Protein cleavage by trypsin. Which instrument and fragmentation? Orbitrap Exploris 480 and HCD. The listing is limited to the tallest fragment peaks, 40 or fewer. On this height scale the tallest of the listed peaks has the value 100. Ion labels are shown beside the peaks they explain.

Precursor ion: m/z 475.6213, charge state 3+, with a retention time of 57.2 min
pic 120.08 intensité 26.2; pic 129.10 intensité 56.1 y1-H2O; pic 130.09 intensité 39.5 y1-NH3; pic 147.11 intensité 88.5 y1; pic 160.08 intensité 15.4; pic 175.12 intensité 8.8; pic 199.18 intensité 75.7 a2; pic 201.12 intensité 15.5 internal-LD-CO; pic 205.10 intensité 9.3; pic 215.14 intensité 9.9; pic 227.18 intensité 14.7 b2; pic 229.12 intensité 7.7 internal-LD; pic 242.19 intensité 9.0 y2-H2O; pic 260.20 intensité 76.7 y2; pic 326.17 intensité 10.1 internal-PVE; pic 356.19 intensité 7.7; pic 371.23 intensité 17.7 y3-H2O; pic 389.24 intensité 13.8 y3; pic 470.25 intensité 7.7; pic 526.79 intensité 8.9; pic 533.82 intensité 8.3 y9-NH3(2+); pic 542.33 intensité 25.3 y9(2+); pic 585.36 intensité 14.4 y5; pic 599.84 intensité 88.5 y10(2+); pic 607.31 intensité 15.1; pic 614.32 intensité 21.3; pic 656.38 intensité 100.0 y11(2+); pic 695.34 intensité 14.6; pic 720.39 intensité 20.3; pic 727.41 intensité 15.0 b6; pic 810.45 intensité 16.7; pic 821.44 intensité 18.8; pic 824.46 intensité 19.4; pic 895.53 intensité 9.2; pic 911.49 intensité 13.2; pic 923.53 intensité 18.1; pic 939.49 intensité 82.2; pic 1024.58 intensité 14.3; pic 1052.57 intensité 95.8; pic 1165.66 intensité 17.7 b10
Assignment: ILDQTRLPVEIK
Conf.: 99%
Explained intensity: 61% | Order not shown by the fragments: Q4-R6, P8-V9